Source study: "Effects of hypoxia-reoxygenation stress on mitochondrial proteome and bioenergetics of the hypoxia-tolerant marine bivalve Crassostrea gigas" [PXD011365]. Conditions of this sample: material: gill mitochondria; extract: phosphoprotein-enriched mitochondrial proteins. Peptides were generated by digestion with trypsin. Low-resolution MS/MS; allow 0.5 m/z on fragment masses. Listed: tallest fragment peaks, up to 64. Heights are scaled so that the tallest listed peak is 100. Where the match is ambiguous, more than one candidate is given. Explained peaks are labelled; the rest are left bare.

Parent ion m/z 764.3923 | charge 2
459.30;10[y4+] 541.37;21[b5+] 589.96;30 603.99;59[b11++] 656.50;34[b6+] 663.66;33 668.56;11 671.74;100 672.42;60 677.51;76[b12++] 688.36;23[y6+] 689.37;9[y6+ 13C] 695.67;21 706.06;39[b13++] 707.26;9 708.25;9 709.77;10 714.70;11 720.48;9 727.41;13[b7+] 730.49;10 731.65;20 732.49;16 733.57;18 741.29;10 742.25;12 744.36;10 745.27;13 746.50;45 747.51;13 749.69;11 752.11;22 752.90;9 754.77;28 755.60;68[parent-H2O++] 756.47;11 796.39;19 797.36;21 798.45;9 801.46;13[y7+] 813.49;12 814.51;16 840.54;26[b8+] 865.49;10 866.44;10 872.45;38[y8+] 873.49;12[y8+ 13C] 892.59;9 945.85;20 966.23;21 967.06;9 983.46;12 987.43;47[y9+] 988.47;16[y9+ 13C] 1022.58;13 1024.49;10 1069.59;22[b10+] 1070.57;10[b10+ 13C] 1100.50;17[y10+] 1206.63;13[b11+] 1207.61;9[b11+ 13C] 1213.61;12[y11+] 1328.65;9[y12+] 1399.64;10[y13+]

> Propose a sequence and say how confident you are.
KADLIDAINDHFGV
Reliability: 0.99

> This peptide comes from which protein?
DNA helicase (A0A8W8NM60), residues 608 to 621 (not unique: other genes encoding it, 7).